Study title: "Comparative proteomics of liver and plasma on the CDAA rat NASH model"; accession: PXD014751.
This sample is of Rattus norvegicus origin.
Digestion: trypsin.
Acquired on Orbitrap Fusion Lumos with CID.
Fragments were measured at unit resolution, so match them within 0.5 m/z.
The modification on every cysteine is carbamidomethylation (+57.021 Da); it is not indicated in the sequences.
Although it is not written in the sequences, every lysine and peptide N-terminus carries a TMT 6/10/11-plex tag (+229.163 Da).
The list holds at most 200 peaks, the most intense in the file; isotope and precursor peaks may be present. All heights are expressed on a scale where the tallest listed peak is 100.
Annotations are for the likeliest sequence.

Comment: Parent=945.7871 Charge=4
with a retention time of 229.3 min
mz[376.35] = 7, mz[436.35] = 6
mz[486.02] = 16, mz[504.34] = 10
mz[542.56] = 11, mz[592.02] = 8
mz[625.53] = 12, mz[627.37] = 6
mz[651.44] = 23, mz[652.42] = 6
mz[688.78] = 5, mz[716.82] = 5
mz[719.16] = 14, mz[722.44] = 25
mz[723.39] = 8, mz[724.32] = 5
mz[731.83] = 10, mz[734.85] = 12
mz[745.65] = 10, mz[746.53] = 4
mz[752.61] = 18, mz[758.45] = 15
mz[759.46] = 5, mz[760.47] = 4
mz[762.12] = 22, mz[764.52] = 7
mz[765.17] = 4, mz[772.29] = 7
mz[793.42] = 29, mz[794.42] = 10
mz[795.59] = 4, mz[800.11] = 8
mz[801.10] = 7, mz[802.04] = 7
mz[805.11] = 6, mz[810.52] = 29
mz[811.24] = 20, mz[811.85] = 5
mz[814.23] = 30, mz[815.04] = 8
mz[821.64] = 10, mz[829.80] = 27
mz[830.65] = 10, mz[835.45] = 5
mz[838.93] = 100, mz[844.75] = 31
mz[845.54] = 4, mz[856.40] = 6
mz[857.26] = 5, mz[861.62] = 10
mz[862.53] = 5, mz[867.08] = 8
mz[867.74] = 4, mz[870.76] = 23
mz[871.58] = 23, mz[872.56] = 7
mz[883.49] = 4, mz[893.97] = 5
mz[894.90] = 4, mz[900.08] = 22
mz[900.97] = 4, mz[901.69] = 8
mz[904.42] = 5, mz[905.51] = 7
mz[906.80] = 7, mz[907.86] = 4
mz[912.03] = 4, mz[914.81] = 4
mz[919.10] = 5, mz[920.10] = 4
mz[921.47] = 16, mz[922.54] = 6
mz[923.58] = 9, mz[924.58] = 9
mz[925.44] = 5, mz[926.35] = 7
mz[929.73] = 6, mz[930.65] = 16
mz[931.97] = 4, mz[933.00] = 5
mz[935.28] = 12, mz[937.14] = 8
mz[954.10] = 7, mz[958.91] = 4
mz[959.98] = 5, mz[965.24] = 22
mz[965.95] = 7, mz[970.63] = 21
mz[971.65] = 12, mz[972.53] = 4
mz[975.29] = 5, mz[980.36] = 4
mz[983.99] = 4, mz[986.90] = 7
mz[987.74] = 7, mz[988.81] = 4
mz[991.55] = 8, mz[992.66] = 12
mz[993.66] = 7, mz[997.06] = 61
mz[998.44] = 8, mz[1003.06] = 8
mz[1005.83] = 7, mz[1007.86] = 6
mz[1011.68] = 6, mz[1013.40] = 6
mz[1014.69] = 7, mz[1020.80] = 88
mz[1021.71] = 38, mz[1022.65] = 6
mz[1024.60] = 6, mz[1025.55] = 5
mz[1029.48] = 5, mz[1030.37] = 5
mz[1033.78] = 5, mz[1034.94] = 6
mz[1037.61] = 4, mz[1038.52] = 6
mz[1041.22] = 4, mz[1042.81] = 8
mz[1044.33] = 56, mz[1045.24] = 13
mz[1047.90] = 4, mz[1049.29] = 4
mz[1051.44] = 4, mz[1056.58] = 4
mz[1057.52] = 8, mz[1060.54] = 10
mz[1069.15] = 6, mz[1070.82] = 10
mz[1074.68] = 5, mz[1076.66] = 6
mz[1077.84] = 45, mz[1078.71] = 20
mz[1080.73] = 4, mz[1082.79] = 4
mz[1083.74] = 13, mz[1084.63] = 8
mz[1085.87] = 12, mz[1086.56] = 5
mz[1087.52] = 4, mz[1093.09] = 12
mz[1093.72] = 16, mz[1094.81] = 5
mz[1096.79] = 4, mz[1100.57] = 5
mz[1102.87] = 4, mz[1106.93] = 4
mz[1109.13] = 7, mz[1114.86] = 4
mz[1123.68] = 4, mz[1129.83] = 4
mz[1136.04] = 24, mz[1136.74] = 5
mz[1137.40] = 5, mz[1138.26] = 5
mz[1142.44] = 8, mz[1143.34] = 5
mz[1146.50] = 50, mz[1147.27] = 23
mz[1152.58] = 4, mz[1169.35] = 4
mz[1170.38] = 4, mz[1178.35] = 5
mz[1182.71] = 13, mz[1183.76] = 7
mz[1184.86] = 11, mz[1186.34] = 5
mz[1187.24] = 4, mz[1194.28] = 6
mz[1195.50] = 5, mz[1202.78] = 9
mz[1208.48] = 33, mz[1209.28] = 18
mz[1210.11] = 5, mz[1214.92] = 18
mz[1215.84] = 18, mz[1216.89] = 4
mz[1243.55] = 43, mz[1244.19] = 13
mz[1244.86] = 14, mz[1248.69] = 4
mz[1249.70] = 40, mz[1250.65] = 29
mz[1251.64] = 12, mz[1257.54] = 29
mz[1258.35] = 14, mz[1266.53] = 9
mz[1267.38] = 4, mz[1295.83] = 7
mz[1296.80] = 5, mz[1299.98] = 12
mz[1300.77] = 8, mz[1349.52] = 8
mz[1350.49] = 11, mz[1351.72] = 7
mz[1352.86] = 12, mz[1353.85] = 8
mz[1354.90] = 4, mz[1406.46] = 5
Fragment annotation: 1044.33: b25+++; 1146.50: y16++; 1077.84: b16++ or y15++; 1243.55: y18++; 1249.70: y9; 844.75: b19+++; 814.23: b13++ or y12++; 793.42: y5; 1250.65: y9 isotope; 722.44: y4; 871.58: b6; 870.76: b14++; 651.44: y3; 970.63: b7; 1215.84: b18++; 1214.92: y17++; 921.47: y6; 758.45: b5; 1182.71: b9; 1083.74: b8; 971.65: b7 isotope; 1352.86: b11; 625.53: y9++; 992.66: y7; 1299.98: y19++; 504.34: y2; 745.65: b12++; 794.42: y5 isotope; 1266.53: b19++; 1084.63: b8 isotope; 1353.85: b11 isotope; 723.39: y4 isotope; 872.56: b6 isotope; 376.35: y1; 1183.76: b9 isotope; 993.66: y7 isotope; 1295.83: b10; 652.42: y3 isotope; 922.54: y6 isotope; 627.37: b4; 759.46: b5 isotope; 1296.80: b10 isotope; 1152.58: y8
Candidates, best first:
* LLGNMIVIVLGHHLGKEFTPCAQAAFQK | 99%
PTMs: only the fixed ones | Chemical formula: C165[13C]12H286N41[15N]3O42S2 | Monoisotopic mass: 3779.1351 Da | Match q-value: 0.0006 | Residues the ladder does not order: L1-N4, H13-L14, G15-F18